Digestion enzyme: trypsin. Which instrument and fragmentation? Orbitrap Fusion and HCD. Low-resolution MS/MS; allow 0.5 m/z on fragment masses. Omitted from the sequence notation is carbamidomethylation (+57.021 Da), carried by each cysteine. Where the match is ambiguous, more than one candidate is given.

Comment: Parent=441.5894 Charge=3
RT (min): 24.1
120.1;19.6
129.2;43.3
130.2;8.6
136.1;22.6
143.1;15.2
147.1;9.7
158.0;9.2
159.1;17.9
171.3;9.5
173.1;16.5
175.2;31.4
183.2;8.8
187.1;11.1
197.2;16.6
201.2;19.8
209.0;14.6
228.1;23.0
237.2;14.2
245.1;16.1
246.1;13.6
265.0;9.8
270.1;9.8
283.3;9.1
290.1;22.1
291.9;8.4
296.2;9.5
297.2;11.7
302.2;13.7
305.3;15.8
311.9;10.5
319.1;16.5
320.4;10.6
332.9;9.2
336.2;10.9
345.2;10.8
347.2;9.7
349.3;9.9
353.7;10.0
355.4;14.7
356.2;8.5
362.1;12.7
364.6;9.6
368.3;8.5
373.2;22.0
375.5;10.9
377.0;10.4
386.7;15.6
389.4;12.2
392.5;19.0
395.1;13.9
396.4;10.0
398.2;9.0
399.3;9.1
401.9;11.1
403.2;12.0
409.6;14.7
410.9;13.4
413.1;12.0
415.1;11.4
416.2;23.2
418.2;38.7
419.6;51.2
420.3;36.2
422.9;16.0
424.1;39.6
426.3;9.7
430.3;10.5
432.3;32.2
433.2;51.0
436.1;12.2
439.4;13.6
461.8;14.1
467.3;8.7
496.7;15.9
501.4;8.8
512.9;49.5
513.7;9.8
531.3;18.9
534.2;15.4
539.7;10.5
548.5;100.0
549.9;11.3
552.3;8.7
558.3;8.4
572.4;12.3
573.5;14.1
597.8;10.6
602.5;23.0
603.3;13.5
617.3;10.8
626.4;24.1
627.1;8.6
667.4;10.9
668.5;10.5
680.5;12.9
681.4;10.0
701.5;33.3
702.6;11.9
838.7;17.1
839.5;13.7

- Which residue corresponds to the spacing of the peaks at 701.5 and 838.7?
  With a residue mass of 137.1, histidine (H) matches the gap of 137.2.

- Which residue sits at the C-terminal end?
  It is lysine (K).

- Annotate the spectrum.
  147.1 is y1, 416.2 is y3, 531.3 is y4, 602.5 is y5, 701.5 is y6, 838.7 is y7, 419.6 is y7++, 512.9 is y9++, 548.5 is y10++, 626.4 is y12++, 418.2 is y12+++, 228.1 is b3, 311.9 is b7++, 129.2 is b2 or y1-H2O, 702.6 is y6 13C

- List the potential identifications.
  AGVASVHVADRIK, near certain